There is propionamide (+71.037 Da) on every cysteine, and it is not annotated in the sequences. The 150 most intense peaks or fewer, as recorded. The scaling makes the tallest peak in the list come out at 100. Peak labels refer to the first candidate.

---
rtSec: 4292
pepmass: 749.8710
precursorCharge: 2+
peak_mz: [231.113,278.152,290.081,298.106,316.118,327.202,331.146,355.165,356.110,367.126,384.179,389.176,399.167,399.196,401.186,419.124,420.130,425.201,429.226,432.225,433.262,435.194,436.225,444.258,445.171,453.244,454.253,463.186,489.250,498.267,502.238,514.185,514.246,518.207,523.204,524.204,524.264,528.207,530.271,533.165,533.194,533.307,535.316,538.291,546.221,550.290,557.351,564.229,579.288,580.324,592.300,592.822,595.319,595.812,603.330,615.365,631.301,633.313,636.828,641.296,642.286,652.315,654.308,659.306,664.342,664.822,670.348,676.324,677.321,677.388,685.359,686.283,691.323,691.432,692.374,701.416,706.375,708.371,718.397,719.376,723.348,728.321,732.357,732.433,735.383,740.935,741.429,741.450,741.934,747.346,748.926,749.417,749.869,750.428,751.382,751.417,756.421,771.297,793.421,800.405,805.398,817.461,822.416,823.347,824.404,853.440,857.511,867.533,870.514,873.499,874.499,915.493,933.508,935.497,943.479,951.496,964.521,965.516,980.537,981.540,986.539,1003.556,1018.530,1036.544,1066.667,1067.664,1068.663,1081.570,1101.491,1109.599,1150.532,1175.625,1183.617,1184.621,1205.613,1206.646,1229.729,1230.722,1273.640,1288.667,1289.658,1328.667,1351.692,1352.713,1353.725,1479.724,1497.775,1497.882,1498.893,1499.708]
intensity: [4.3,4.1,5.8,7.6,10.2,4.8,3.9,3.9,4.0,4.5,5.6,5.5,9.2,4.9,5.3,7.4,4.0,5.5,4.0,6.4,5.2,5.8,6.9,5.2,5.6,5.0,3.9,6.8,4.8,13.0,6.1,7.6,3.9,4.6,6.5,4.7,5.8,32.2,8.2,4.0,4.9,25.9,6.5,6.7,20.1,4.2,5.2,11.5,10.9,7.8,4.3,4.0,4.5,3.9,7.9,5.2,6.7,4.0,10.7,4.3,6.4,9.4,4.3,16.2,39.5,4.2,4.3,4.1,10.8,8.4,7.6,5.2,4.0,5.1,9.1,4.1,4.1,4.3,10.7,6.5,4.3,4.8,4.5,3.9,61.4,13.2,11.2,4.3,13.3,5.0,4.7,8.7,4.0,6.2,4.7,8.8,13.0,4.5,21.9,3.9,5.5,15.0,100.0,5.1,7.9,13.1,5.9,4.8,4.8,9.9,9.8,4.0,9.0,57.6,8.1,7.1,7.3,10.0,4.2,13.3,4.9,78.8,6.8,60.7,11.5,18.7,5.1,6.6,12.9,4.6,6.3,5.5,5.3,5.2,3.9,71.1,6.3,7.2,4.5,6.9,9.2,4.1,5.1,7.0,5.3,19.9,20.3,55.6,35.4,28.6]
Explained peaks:
y5	533.307
y6 +M	664.342
y7 +A	735.383
y8 +S	822.416
y9 +L	935.497
y10 +T	1036.544
y11 +F	1183.617
b3 +EGE	316.118
b4 +F	463.186
b5 +T	564.229
b6 +L	677.321
y8-NH3	805.398
y10-H2O	1018.530
y13-H2O	1351.692
b3-H2O	298.106
b4-H2O	445.171
b5-H2O	546.221
b6-H2O	659.306
parent^2	749.869
y11 13C	1184.621
Sequences that fit: {"EGEFTLSAMTSGIR": 0.99}
Modified residues: none
Elemental formula: C63H103N17O23S
Theoretical neutral mass: 1497.7133 Da
Precursor error: +9.4 ppm
Bond coverage: 7 of 13
Source protein: Myosin phosphatase Rho-interacting protein (MPRIP, Q6WCQ1)
Precursor neutral mass: 1497.727 Da
Residues whose order the peaks leave open: E1-E3, T10-R14

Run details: Material from Homo sapiens was analysed. Proteins were proteolysed with trypsin. Recorded on timsTOF Pro.